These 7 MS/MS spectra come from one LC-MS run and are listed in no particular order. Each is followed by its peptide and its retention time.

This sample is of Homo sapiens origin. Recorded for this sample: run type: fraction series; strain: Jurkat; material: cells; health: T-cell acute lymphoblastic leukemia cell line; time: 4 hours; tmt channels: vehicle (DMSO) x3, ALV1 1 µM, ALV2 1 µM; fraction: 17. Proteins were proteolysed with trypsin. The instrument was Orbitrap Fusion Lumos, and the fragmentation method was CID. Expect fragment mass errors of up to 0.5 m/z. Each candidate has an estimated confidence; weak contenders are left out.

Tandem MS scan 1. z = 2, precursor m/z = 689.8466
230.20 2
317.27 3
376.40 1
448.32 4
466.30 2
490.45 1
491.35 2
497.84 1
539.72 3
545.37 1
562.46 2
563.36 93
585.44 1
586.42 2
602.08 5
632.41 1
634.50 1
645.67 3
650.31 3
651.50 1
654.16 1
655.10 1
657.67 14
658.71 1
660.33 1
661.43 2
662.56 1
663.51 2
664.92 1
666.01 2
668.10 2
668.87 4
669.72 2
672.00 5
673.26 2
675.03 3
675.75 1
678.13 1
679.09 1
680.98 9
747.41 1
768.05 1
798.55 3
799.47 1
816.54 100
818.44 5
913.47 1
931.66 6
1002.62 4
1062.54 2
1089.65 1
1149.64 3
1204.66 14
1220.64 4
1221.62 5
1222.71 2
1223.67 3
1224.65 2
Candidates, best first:
  (tmt)-SMDPSALASDR - 0.99
Peak labels: 816.54 y8; 563.36 b3; 1204.66 b10; 680.98 precursor-18^2+; 818.44 b6; 1002.62 b8; 317.27 b1; 798.55 y8-18; 1062.54 y10; 747.41 b5; 1089.65 b9
Eluted at 43.1 min

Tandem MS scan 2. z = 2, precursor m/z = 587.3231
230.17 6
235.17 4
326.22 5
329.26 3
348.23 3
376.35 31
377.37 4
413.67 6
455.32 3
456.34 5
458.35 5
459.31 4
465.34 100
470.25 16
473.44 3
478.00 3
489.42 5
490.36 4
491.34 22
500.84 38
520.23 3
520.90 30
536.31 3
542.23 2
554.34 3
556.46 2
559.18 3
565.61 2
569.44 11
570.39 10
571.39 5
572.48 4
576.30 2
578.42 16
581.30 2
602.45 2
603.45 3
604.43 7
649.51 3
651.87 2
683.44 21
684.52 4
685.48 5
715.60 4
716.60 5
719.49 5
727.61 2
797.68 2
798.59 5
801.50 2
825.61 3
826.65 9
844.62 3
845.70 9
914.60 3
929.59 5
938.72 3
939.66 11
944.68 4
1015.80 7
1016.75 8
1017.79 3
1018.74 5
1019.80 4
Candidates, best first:
  (ac)-MAPLDLDK(tmt) - 0.99
Peak labels: 465.34 y6^2+; 500.84 y7^2+; 376.35 y1; 491.34 y2; 683.44 b6; 578.42 precursor-18^2+; 604.43 y3; 929.59 y6; 719.49 y4; 684.52 b6 iso1; 377.37 y1 iso1; 455.32 b4; 473.44 y2-18
Eluted at 144.9 min

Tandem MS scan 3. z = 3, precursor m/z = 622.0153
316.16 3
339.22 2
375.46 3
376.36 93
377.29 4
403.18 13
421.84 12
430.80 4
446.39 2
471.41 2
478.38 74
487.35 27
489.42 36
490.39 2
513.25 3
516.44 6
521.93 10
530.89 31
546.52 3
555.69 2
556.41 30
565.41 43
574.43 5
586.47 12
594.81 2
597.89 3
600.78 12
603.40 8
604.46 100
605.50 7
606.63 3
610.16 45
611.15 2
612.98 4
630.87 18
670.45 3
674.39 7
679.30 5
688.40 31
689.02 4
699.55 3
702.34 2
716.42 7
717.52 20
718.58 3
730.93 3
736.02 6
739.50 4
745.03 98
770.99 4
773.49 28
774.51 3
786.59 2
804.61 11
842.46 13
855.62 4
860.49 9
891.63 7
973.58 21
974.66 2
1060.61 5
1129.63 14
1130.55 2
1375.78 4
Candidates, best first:
  (tmt)-DDDVVSLSSLDLK(tmt) - 0.99
Peak labels: 604.46 y3; 745.03 b12^2+; 376.36 y1; 478.38 b7-18^2+; 565.41 b9-18^2+; 489.42 y2; 688.40 b11^2+; 530.89 b8^2+; 773.49 b5; 487.35 b7^2+; 973.58 b7; 717.52 y4; 630.87 b10^2+; 1129.63 b9-18; 842.46 b6-18; 403.18 y5^2+; 421.84 b6-18^2+; 586.47 y3-18; 804.61 y5; 521.93 b8-18^2+; 860.49 b6; 674.39 b4; 605.50 y3 iso1; 891.63 y6; 736.02 b12-18^2+; 1060.61 b8; 574.43 b9^2+; 430.80 b6^2+; 1375.78 b11; 377.29 y1 iso1; 774.51 b5 iso1; 546.52 y8^2+; 718.58 y4 iso1; 699.55 y4-18; 786.59 y5-18; 471.41 y2-18; 1130.55 b9-18 iso1; 446.39 y6^2+; 490.39 y2 iso1; 974.66 b7 iso1
Eluted at 157.5 min

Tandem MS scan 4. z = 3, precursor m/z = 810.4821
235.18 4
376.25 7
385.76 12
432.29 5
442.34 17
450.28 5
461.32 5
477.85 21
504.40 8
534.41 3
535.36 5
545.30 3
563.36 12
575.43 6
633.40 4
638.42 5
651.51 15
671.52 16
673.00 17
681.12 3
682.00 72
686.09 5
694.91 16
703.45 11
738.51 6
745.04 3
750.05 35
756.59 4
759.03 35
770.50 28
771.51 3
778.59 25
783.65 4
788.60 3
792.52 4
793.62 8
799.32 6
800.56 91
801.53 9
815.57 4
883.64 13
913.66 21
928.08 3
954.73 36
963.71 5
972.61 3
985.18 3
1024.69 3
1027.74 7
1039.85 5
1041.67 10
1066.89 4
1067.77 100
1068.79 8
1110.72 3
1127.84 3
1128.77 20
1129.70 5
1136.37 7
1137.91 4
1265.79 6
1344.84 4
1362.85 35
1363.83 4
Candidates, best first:
  (tmt)-SGSPIVLALPHSQLPQAQK(tmt) - 0.99
Peak labels: 1067.77 b9; 800.56 y5; 682.00 y10^2+; 954.73 b8; 759.03 b13^2+; 1362.85 y10; 750.05 b13-18^2+; 770.50 b6; 913.66 y6; 477.85 b8^2+; 1128.77 y8; 673.00 y10-18^2+; 442.34 b7^2+; 694.91 b12^2+; 671.52 b5; 651.51 b11^2+; 883.64 b7; 385.76 b6^2+; 703.45 y4; 1041.67 y7; 801.53 y5 iso1; 1068.79 b9 iso1; 504.40 y2; 376.25 y1; 1027.74 b18^2+; 738.51 y11^2+; 1265.79 y9; 575.43 y3; 461.32 b3; 963.71 b17^2+; 1129.70 y8 iso1; 1363.83 y10 iso1; 1344.84 y10-18; 815.57 b14^2+; 633.40 y9^2+; 985.18 y16^2+; 534.41 b9^2+; 1110.72 y8-18; 1024.69 y7-17; 771.51 b6 iso1
Eluted at 133.8 min

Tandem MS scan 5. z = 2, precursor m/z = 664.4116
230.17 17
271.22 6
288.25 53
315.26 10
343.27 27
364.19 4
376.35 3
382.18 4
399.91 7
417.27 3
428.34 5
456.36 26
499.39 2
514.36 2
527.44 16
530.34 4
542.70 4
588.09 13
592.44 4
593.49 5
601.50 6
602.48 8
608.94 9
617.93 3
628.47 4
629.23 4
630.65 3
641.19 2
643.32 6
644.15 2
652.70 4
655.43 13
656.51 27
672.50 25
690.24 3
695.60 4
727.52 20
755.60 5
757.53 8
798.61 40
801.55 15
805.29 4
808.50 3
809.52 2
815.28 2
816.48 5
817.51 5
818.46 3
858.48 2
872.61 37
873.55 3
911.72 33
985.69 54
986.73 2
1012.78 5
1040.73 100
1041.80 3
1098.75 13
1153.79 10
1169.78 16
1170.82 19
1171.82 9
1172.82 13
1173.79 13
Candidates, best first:
  (tmt)-LLAEAALELR - 0.99
Peak labels: 1040.73 b8; 985.69 y9; 288.25 y2; 798.61 b6; 872.61 y8; 911.72 b7; 343.27 b1; 656.51 b4; 456.36 b2; 672.50 y6; 727.52 b5; 527.44 b3; 801.55 y7; 315.26 a1; 1153.79 b9; 271.22 y2-17; 601.50 y5; 1012.78 a8; 530.34 y4; 628.47 a4; 873.55 y8 iso1; 417.27 y3; 1041.80 b8 iso1; 986.73 y9 iso1; 499.39 a3
Eluted at 167.0 min

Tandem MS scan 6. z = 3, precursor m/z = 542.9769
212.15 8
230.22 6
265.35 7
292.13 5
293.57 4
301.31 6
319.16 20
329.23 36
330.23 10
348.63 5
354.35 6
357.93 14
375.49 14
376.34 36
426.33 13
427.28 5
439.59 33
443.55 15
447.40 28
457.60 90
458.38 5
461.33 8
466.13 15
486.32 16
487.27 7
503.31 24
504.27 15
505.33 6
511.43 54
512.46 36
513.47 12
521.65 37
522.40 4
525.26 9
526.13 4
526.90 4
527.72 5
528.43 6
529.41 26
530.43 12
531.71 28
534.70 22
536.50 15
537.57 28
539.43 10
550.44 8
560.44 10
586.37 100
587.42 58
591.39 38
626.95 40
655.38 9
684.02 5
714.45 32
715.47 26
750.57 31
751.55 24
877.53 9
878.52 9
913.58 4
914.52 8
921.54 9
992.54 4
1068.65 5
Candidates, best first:
  (tmt)-VPIPNYQGPLGSR - 0.99
Peak labels: 586.37 y6; 457.60 b6^2+; 511.43 a3; 521.65 b7^2+; 329.23 b1; 439.59 y8^2+; 714.45 y7; 750.57 b5; 529.41 y5; 319.16 y3; 357.93 y7^2+; 426.33 b2; 539.43 b3; 877.53 y8; 265.35 y5^2+; 427.28 b2 iso1; 913.58 b6; 293.57 y6^2+
Eluted at 115.8 min

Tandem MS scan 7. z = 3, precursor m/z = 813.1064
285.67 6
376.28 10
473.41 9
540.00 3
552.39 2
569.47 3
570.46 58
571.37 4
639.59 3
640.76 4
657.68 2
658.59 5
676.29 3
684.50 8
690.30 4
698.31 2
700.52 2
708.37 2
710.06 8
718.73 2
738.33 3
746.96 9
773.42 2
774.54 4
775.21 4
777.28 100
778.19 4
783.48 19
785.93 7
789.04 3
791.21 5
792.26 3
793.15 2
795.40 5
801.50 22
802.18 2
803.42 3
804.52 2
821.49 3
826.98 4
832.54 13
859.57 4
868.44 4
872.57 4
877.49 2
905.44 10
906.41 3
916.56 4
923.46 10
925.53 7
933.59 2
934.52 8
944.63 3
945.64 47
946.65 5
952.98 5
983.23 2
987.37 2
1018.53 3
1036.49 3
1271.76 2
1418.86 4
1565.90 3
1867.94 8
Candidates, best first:
  (tmt)-EVTSSVLPNDFFSTNPPK(tmt) - 0.99
Peak labels: 570.46 y3; 945.64 b7; 783.48 b12^2+; 832.54 b6; 376.28 y1; 746.96 y11^2+; 473.41 y2; 684.50 y4; 934.52 b15^2+; 1867.94 b15; 710.06 b11^2+; 925.53 b15-18^2+; 946.65 b7 iso1; 826.98 b13^2+; 1418.86 b11; 774.54 b12-18^2+; 571.37 y3 iso1; 872.57 y6; 803.42 y12^2+; 1565.90 b12; 877.49 b14^2+; 983.23 b16^2+; 552.39 y3-18; 1271.76 b10
Eluted at 172.8 min